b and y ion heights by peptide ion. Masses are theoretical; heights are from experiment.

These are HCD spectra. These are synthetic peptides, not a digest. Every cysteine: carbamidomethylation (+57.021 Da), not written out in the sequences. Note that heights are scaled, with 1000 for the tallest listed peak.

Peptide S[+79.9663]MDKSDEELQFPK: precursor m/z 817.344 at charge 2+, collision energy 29
147.113/90 [y1]
244.166/1000 [y2]
391.234/390 [y3]
519.293/100 [y4]
610.812/550 [y10²⁺]
632.377/110 [y5]
668.325/280 [y11²⁺]
733.845/170 [y12²⁺]
890.462/140 [y7]
1005.489/190 [y8]
1092.521/680 [y9]
1220.616/170 [y10]
1243.455/70 [b10]
1335.643/50 [y11]
1390.523/90 [b11]

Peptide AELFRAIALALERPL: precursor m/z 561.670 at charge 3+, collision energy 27
201.087/380 [b2]
229.155/120 [y2]
309.174/10 [b5²⁺]
314.195/230 [y5²⁺]
344.692/70 [b6²⁺]
349.713/100 [y6²⁺]
385.256/190 [y3]
401.235/130 [b7²⁺]
406.255/100 [y7²⁺]
436.753/360 [b8²⁺]
441.774/10 [y8²⁺]
493.295/190 [b9²⁺]
514.298/910 [y4]
528.814/80 [b10²⁺]
611.885/30 [y11²⁺]
617.341/40 [b5]
627.382/1000 [y5]
685.419/210 [y12²⁺]
688.378/150 [b6]
698.420/890 [y6]
727.928/110 [b13²⁺]
741.961/610 [y13²⁺]
801.462/170 [b7]
806.483/40 [y14²⁺]
811.504/170 [y7]
872.499/600 [b8]
882.541/140 [y8]
985.583/220 [b9]
1056.620/180 [b10]

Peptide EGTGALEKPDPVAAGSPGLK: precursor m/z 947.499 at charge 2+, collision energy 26
147.113/20 [y1]
260.197/10 [y2]
317.218/10 [y3]
414.271/350 [y4]
416.178/70 [b5]
501.303/20 [y5]
529.262/70 [b6]
558.325/100 [y6]
618.851/50 [y13²⁺]
629.362/100 [y7]
658.304/140 [b7]
700.399/100 [y8]
739.914/100 [y15²⁺]
775.433/50 [y16²⁺]
786.399/160 [b8]
803.944/120 [y17²⁺]
854.467/70 [y18²⁺]
874.447/20 [b19²⁺]
882.978/130 [y19²⁺]
883.452/50 [b9]
896.520/580 [y10]
998.479/350 [b10]
1011.547/20 [y11]
1108.600/1000 [y12]
1194.600/50 [b12]
1236.695/230 [y13]
1265.637/50 [b13]
1336.674/50 [b14]
1365.737/190 [y14]
1393.696/20 [b15]
1478.821/60 [y15]
1480.728/200 [b16]

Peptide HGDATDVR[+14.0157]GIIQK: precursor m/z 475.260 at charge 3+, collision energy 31
147.113/210 [y1]
195.088/200 [b2]
275.171/50 [y2]
310.115/110 [b3]
381.152/70 [b4]
388.255/30 [y3]
414.277/1000 [y7²⁺]
433.709/20 [b8²⁺]
462.220/90 [b9²⁺]
482.199/20 [b5]
518.762/540 [b10²⁺]
557.833/50 [y10²⁺]
558.361/30 [y5]
575.304/560 [b11²⁺]
597.226/560 [b6]
615.346/50 [y11²⁺]
639.333/200 [b12²⁺]
643.857/230 [y12²⁺]
696.295/20 [b7]
1036.517/30 [b10]
1149.601/10 [b11]

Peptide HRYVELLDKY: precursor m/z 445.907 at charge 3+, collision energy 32
147.587/80 [b2²⁺]
182.081/740 [y1]
229.119/220 [b3²⁺]
278.653/220 [b4²⁺]
294.167/180 [b2]
310.176/280 [y2]
343.174/940 [b5²⁺]
390.711/50 [y6²⁺]
399.716/660 [b6²⁺]
425.203/170 [y3]
456.259/140 [b7²⁺]
457.231/110 [b3]
513.772/340 [b8²⁺]
538.287/160 [y4]
556.299/210 [b4]
577.819/40 [b9²⁺]
599.827/20 [y9²⁺]
651.371/70 [y5]
685.342/1000 [b5]
780.414/60 [y6]
798.426/680 [b6]
911.510/210 [b7]
1026.537/360 [b8]

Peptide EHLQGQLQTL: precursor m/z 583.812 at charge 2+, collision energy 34
132.102/340 [y1]
233.150/680 [y2]
267.109/430 [b2]
283.140/90 [b5²⁺]
347.169/120 [b6²⁺]
361.208/60 [y3]
380.193/360 [b3]
403.711/60 [b7²⁺]
508.251/220 [b4]
565.273/110 [b5]
693.331/1000 [b6]
806.416/570 [b7]
934.474/300 [b8]
1035.522/50 [b9]

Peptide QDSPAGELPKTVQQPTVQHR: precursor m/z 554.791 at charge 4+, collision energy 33
175.119/200 [y1]
244.093/110 [b2]
270.156/20 [y4²⁺]
312.178/80 [y2]
331.125/30 [b3]
369.206/240 [y6²⁺]
440.236/250 [y3]
441.249/40 [y11³⁺]
473.600/20 [y12³⁺]
539.305/280 [y4]
597.323/20 [y10²⁺]
612.317/20 [b12²⁺]
629.346/80 [y17³⁺]
640.353/240 [y5]
658.357/30 [y18³⁺]
661.370/90 [y11²⁺]
685.279/60 [b7]
709.897/230 [y12²⁺]
737.405/1000 [y6]
766.439/50 [y13²⁺]
859.471/120 [y15²⁺]
865.464/90 [y7]
894.989/30 [y16²⁺]
993.522/50 [y8]
1193.639/20 [y10]

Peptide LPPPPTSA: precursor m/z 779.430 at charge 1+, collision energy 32
211.144/120 [b2]
278.135/10 [y3]
308.197/80 [b3]
375.187/110 [y4]
405.250/40 [b4]
472.240/580 [y5]
569.293/1000 [y6]
666.346/560 [y7]

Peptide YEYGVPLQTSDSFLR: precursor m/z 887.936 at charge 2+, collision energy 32
175.119/40 [y1]
288.203/10 [y2]
293.113/320 [b2]
435.271/10 [y3]
456.177/40 [b3]
513.198/120 [b4]
522.303/160 [y4]
582.306/110 [y10²⁺]
612.266/20 [b5]
637.330/20 [y5]
724.362/40 [y6]
825.410/80 [y7]
953.469/70 [y8]
1066.553/40 [y9]
1163.605/1000 [y10]
1262.674/20 [y11]
1319.695/60 [y12]
1482.759/30 [y13]

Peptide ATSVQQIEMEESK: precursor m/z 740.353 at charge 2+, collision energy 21
147.113/50 [y1]
173.092/160 [b2]
234.145/240 [y2]
260.124/50 [b3]
359.193/260 [b4]
363.187/190 [y3]
487.251/210 [b5]
492.230/220 [y4]
561.261/310 [y9²⁺]
610.795/130 [y10²⁺]
615.310/190 [b6]
623.271/300 [y5]
654.311/560 [y11²⁺]
704.835/150 [y12²⁺]
728.394/270 [b7]
752.313/720 [y6]
857.436/130 [b8]
865.397/560 [y7]
993.456/700 [y8]
1117.519/80 [b10]
1121.514/1000 [y9]
1220.583/120 [y10]
1246.562/80 [b11]
1307.615/200 [y11]
1333.594/20 [b12]

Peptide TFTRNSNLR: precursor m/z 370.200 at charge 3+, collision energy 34
175.119/550 [y1]
249.123/70 [b2]
288.203/100 [y2]
380.215/90 [y6²⁺]
402.246/90 [y3]
430.738/1000 [y7²⁺]
489.278/170 [y4]
504.273/560 [y8²⁺]
603.321/350 [y5]

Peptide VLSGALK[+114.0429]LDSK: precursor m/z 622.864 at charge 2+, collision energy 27
147.113/20 [y1]
213.160/310 [b2]
234.145/130 [y2]
300.192/60 [b3]
349.172/60 [y3]
357.213/10 [b4]
409.243/20 [y6²⁺]
428.250/60 [b5]
444.761/20 [y7²⁺]
462.256/80 [y4]
473.272/30 [y8²⁺]
516.788/310 [y9²⁺]
541.334/20 [b6]
573.330/160 [y10²⁺]
704.394/160 [y5]
783.472/40 [b7]
817.478/170 [y6]
888.515/60 [y7]
896.556/30 [b8]
945.536/190 [y8]
1011.583/60 [b9]
1032.568/1000 [y9]
1145.652/40 [y10]

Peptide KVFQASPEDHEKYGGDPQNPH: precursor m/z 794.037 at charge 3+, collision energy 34
156.077/490 [y1]
228.171/110 [b2]
253.130/1000 [y2]
367.172/120 [y3]
375.239/60 [b3]
495.231/30 [y4]
503.298/20 [b4]
570.278/60 [b10²⁺]
574.335/40 [b5]
592.284/670 [y5]
634.799/80 [b11²⁺]
661.367/80 [b6]
689.810/50 [y12²⁺]
698.846/60 [b12²⁺]
707.311/10 [y6]
747.324/40 [y13²⁺]
764.332/30 [y7]
780.378/30 [b13²⁺]
808.889/20 [b14²⁺]
821.354/110 [y8]
837.400/20 [b15²⁺]
860.372/120 [y15²⁺]
887.462/30 [b8]
894.913/160 [b16²⁺]
903.888/50 [y16²⁺]
939.406/70 [y17²⁺]
943.439/10 [b17²⁺]
984.417/120 [y9]
1002.489/120 [b9]
1007.469/20 [b18²⁺]
1064.490/50 [b19²⁺]
1076.970/90 [y19²⁺]
1112.512/60 [y10]
1126.504/50 [y20²⁺]
1139.548/40 [b10]
1241.555/30 [y11]
1268.591/30 [b11]

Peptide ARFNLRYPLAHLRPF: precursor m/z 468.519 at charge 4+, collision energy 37
166.086/140 [y1]
228.146/70 [b2]
253.486/30 [b6³⁺]
263.139/310 [y2]
307.840/20 [b7³⁺]
335.195/410 [y5²⁺]
370.714/50 [y6²⁺]
375.214/30 [b3]
379.725/1000 [b6²⁺]
419.240/230 [y3]
427.256/30 [y7²⁺]
447.251/370 [b11³⁺]
461.256/910 [b7²⁺]
475.782/80 [y8²⁺]
489.257/110 [b4]
509.783/130 [b8²⁺]
532.324/970 [y4]
536.979/20 [b13³⁺]
548.644/10 [y13³⁺]
557.314/20 [y9²⁺]
566.325/560 [b9²⁺]
601.843/630 [b10²⁺]
602.341/430 [b5]
669.383/370 [y5]
670.373/210 [b11²⁺]
691.906/10 [y11²⁺]
726.915/30 [b12²⁺]
740.420/230 [y6]
748.928/10 [y12²⁺]
853.504/30 [y7]
950.557/20 [y8]
1018.558/10 [b8]
1131.642/20 [b9]